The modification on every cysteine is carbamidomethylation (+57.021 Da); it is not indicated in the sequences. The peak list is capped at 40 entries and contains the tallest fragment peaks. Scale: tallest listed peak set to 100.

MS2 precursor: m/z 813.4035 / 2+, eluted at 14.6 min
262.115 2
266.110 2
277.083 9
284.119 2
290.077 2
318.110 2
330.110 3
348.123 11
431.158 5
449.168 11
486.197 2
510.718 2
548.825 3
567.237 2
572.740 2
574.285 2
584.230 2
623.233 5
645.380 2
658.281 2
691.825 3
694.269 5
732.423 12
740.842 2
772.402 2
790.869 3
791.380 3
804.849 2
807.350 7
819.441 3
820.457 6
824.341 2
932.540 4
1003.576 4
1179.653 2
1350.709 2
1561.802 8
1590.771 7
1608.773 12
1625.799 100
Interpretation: M[Oxidation]EATSSALSSTANLVK
Match probability: 90%
Modified residues: oxidation on M1 | Chemical formula: C66H116N18O27S | Theoretical neutral mass: 1624.7978 Da | Error: -3.3 ppm | Explained intensity: 67% | Cleavages seen: 7 of 15 | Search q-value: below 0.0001 | Protein's organism: Saccharomyces cerevisiae | Neutral mass: 1624.792 Da
Assigned peaks: 277.083 b2, 330.110 b3-H2O, 348.123 b3, 431.158 b4-H2O, 449.168 b4, 623.233 b6, 694.269 b7, 732.423 y7, 807.350 b8, 932.540 y9, 1003.576 y10, 1625.799 prec

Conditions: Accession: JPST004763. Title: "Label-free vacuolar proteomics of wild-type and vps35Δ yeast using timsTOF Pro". Sample species: Saccharomyces cerevisiae. Sample conditions: strain: BY4741; material: isolated vacuoles; genotype: vps35 deletion; time: stationary phase. Digestion enzyme: trypsin. The experiment used timsTOF Pro as its mass spectrometer.